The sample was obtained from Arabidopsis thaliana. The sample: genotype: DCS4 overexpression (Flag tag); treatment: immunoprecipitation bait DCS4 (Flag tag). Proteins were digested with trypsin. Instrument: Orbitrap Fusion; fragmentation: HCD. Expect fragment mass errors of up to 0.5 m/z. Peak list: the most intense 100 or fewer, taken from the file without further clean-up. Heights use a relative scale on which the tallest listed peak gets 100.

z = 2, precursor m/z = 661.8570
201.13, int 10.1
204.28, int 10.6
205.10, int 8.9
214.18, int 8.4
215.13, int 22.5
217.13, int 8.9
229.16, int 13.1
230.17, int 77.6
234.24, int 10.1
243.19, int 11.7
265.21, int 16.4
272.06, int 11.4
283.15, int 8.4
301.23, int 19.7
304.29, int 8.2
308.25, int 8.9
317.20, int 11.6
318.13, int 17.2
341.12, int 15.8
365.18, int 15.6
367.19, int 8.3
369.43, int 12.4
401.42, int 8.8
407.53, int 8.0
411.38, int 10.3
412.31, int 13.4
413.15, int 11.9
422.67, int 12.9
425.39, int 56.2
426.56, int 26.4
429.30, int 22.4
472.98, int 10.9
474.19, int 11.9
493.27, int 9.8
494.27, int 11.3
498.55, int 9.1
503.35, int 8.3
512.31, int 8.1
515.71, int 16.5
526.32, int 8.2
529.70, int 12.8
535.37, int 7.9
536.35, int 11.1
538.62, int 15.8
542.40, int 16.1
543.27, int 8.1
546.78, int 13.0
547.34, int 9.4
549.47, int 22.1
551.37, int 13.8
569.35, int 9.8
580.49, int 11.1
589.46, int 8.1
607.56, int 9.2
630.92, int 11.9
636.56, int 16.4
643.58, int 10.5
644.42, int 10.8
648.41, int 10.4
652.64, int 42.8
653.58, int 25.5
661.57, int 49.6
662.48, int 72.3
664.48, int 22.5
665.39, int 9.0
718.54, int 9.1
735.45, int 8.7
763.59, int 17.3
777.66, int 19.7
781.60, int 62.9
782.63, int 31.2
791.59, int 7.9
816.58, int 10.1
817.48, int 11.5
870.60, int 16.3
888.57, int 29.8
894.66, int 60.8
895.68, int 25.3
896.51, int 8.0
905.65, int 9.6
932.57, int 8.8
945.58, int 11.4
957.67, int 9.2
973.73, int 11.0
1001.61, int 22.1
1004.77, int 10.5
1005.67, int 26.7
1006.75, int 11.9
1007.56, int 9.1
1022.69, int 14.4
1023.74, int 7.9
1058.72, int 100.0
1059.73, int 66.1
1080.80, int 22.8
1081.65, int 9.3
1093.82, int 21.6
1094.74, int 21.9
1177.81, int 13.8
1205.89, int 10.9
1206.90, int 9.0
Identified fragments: 425.39 = y4 | 652.64 = y7 +GGI | 781.60 = y8 +E | 894.66 = y9 +I | 1022.69 = y10 +Q | 1093.82 = y11 +A | 230.17 = b3 +TGA | 301.23 = b4 +A | 429.30 = b5 +Q | 542.40 = b6 +I | 407.53 = y4-H2O | 763.59 = y8-H2O | 1005.67 = y10-NH3 | 411.38 = b5-H2O | 412.31 = b5-NH3 | 782.63 = y8 iso1 | 895.68 = y9 iso1 | 1006.75 = y10-NH3 iso1 | 1023.74 = y10 iso1
Suggested sequence: TGAAQIEGGIHGLV
Estimated confidence: secure
PTMs: none | Elemental formula: C57H95N17O19 | Share of listed intensity explained: 30% | Bonds covered: 6 of 13 | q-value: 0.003 | Cleavage: one end was not made by the enzyme